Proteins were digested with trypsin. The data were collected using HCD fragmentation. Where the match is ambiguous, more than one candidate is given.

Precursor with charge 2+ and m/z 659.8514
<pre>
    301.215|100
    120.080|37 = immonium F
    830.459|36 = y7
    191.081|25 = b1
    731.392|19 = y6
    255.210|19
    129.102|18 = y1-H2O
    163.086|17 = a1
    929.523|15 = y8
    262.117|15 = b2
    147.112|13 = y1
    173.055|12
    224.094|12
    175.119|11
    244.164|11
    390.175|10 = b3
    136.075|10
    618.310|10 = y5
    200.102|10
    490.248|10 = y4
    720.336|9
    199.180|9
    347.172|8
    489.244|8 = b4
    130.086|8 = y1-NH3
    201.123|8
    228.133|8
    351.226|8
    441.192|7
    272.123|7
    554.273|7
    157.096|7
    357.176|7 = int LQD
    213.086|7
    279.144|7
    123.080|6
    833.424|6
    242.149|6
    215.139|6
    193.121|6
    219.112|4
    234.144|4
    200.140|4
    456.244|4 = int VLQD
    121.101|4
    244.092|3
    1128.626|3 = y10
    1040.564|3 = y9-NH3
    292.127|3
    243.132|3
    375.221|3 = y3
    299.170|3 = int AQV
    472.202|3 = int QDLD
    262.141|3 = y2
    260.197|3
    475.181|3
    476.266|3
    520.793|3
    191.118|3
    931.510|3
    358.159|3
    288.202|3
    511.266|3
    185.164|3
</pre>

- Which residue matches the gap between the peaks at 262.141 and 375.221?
  It works out to 113.080, which fits leucine or isoleucine (L/I) (residue mass 113.084).

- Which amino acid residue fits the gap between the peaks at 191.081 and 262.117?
  The gap is 71.036, which matches alanine (A), residue mass 71.037.

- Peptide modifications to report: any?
  Yes, it carries carbamylation on the N-terminus.

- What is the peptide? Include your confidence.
  (carb)-FAQVVLQDLDK, probability 99%

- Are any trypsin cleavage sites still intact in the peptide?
  No, none.

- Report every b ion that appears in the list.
  b1, b2, b3 and b4.